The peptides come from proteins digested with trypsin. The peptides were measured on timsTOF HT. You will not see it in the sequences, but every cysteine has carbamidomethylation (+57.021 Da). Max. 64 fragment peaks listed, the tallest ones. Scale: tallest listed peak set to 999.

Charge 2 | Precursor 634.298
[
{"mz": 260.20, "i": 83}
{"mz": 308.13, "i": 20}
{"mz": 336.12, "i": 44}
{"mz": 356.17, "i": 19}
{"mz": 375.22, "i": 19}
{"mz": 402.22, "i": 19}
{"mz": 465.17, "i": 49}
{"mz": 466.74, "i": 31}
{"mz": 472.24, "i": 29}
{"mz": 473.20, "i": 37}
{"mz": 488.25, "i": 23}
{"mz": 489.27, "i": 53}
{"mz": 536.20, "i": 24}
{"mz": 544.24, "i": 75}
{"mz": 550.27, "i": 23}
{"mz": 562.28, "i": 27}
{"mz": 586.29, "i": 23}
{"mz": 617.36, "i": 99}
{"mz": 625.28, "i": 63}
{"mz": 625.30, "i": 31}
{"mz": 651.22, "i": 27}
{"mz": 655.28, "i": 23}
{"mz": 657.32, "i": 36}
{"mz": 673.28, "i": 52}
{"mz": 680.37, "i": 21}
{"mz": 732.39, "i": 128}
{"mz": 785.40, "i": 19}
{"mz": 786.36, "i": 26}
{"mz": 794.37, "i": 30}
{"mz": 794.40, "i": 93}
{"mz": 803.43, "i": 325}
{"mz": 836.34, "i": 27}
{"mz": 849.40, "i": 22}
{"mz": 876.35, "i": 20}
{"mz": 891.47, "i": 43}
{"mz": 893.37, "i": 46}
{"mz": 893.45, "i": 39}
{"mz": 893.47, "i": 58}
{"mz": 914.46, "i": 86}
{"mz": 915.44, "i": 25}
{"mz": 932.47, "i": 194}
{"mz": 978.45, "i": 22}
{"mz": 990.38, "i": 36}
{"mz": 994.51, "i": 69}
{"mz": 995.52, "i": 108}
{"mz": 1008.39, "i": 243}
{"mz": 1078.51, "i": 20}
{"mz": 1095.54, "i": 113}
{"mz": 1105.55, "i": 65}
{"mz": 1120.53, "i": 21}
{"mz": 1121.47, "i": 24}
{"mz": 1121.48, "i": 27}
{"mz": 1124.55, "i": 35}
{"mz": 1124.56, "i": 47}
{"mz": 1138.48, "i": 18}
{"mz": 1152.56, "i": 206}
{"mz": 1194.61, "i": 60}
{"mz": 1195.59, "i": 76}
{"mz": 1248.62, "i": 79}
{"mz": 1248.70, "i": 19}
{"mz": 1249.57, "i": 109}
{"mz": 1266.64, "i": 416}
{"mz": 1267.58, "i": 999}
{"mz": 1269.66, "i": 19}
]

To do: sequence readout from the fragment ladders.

Converting the precursor at m/z 634.298 (2+) to neutral mass gives 1266.581 Da.

Take water plus a proton (19.018) as the start and read the y series from the C-terminus:
y2 260.20: +241.18 = a gap that could be K + L/I
y3 375.22: +115.02 = D
y4 489.27: +114.05 = N
y5 617.36: +128.09 = K
y6 732.39: +115.03 = D
y7 803.43: +71.04 = A
y8 932.47: +129.04 = E
y9 1095.54: +163.07 = Y
y10 1152.56: +57.02 = G
Last y ion to MH+: 115.03 = D

Start at 1.007 (a proton) and follow the b series from the N-terminus:
b(n) 336.12: +335.11 = an unassigned stretch
b(n) 465.17: +129.05 = E
b(n) 536.20: +71.03 = A
b(n) 651.22: +115.02 = D
b(n) 893.37: +242.15 = a gap that could be K + N
b(n) 1008.39: +115.02 = D
b(n) 1121.47: +113.08 = L/I
How far from the last b ion to MH+ minus water? 128.11 = K

The matching sequence is DGYEADKNDIK, which has a calculated mass of 1266.573 Da. The steps do not tell L from I, so the letters chosen there are not shown by the ladders.

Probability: 99%
Fragment assignments:
prec: 1267.58
y7: 803.43
b9: 1008.39
y10: 1152.56
y8: 932.47
y6: 732.39
y9: 1095.54
y5: 617.36
y8-H2O: 914.46
y2: 260.20
prec-H2O²⁺: 625.28
y4: 489.27
b4: 465.17
b8: 893.37
b3: 336.12
internal DKND: 473.20
b9-H2O: 990.38
y8²⁺: 466.74
y4-NH3: 472.24
b6: 651.22
y8-NH3: 915.44
b5: 536.20
b10: 1121.47
y9-NH3: 1078.51
a3: 308.13
b8-NH3: 876.35
y7-H2O: 785.40
y3: 375.22
y7²⁺: 402.22